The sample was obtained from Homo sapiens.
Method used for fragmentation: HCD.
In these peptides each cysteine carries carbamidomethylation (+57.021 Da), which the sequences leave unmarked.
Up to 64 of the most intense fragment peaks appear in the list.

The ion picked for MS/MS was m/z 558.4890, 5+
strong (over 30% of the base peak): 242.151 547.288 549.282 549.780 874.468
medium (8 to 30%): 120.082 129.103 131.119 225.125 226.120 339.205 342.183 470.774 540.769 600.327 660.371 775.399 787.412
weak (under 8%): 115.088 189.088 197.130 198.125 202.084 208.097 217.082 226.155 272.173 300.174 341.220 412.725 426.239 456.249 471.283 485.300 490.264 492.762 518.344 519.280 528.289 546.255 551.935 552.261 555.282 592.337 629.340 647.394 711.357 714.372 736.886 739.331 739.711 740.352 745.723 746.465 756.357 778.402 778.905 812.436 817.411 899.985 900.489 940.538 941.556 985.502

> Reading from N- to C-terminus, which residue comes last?
That is lysine (K).

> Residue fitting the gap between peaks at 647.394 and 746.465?
The residue matching the gap of 99.071 is valine (V), residue mass 99.068.

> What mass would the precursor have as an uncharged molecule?
2787.409 Da, calculated as (m/z − 1.00728) × 5.

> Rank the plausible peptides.
PQISESNFSPKFNEKDGHVERKSK, probability 99%

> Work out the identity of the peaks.
120.082 (imm(F)), 129.103 (y1-H2O), 198.125 (a2), 226.120 (b2), 339.205 (b3), 426.239 (b4), 470.774 (y8^2+), 518.344 (y4), 519.280 (y9-H2O^2+), 528.289 (y9^2+), 555.282 (b5), 592.337 (y10^2+), 600.327 (y15^3+), 629.340 (y16^3+), 647.394 (y5), 739.331 (b7-NH3), 746.465 (y6), 756.357 (b7), 778.402 (y13-H2O^2+), 778.905 (y13-NH3^2+), 787.412 (y13^2+), 817.411 (y21^3+), 899.985 (y15^2+), 900.489 (y15^2+ iso1), 940.538 (y8)

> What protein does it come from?
ADP-ribose pyrophosphatase, mitochondrial (NUDT9, Q9BW91), residues 113 to 136.

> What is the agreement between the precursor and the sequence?
Theoretical m/z = 558.4861, thus error = +5.2 ppm.